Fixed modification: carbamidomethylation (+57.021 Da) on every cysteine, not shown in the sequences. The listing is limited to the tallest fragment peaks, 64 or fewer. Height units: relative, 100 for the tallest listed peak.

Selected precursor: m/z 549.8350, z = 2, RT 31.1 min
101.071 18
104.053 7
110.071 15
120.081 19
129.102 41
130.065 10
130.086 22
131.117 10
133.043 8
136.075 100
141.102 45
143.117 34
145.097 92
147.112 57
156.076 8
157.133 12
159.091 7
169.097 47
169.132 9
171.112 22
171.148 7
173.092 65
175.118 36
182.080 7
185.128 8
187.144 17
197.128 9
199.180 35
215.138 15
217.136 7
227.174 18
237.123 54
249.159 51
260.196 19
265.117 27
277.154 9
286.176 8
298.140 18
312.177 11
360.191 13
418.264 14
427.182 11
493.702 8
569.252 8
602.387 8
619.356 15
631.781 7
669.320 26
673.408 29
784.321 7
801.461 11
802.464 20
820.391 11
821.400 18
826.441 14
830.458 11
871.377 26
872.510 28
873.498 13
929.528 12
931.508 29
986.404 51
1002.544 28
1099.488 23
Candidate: ILAQSALNLR
Confidence: strong
Other candidates: none
Modified residues: none
Chemical formula: C48H87N15O14
Precursor mass error: -0.2 ppm
Bond coverage: 4 of 9
Fragment matches:
- imm Q, 101.07
- y1, 175.12
- a2, 199.18
- b2, 227.17
- y6, 673.41
- y7, 801.46
- y8, 872.51

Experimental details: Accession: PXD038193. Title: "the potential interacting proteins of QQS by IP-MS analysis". The sample is from Arabidopsis thaliana. Experimental condition: material: anthers; time: flower stage 12-15; genotype: wild type; extract: anti-FLAG immunoprecipitation. Protease: trypsin. The instrument in this experiment was LTQ; ions were fragmented by HCD.